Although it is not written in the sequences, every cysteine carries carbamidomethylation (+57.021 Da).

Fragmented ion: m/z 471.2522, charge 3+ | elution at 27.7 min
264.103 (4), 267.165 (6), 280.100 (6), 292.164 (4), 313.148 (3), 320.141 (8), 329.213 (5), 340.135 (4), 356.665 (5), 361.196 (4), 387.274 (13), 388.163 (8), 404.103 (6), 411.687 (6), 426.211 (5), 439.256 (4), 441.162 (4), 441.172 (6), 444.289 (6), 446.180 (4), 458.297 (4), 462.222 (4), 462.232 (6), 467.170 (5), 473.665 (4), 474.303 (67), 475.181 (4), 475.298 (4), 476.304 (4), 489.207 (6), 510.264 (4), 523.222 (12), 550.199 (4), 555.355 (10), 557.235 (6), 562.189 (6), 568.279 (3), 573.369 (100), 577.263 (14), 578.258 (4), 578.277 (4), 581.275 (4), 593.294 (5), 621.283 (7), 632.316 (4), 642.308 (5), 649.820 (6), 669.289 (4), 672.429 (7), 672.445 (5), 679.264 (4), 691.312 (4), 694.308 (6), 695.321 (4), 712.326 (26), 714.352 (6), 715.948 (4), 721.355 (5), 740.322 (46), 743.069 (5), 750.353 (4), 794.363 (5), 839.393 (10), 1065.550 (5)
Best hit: AFKDDYVVSLVR
Estimated probability: 99%
PTMs: none
Formula: C65H102N16O19
Cleavages seen: 7 of 11
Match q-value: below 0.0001
Protein match: Large ribosomal subunit protein mL39 (Mrpl39, Q9JKF7)
Protein positions: 154-165
Species: Mus musculus
Neutral mass: 1410.735 Da
Order taken from the database: A1-K3, L10-R12
Peak identities: 387.274 -> y3, 411.687 -> b7-NH3^2, 462.232 -> b4, 474.303 -> y4, 555.355 -> y5-H2O, 573.369 -> y5, 577.263 -> b5, 672.445 -> y6, 712.326 -> a6, 740.322 -> b6, 839.393 -> b7, 1065.550 -> y9

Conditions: The sample derives from Mus musculus. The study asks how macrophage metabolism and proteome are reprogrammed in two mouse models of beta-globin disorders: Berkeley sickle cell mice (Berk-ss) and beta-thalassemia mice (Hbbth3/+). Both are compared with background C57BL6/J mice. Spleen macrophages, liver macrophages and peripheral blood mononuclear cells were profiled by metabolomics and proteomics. Recorded for this sample: material: spleen macrophages; health: beta-thalassemia; genotype: Hbbth3/+ (heterozygous beta1/beta2 globin deletion). Proteins were proteolysed with trypsin. Source instrument: timsTOF Pro 2.